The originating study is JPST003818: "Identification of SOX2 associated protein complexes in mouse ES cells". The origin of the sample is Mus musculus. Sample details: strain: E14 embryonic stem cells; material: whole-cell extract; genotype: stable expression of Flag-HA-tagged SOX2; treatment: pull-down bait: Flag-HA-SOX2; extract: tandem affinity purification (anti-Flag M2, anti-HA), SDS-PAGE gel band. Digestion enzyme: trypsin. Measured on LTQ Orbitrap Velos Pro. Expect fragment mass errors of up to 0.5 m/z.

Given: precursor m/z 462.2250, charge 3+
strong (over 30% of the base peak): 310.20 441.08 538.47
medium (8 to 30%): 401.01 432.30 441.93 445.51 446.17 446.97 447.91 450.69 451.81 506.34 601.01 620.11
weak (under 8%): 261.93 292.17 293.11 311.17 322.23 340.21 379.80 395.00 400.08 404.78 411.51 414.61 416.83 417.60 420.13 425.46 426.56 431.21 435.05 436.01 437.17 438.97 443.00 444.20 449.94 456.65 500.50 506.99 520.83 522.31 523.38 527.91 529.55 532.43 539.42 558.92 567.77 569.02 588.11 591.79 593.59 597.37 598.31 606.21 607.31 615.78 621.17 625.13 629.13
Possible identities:
  ALHM(+15.99)KEHPDYK (medium)
Explained peaks: 310.20 y2 | 522.31 y4 | 601.01 y9 2+ | 401.01 y9 3+ | 432.30 b7 2+ | 538.47 b9 2+ | 620.11 b10 2+ | 523.38 y4 isotope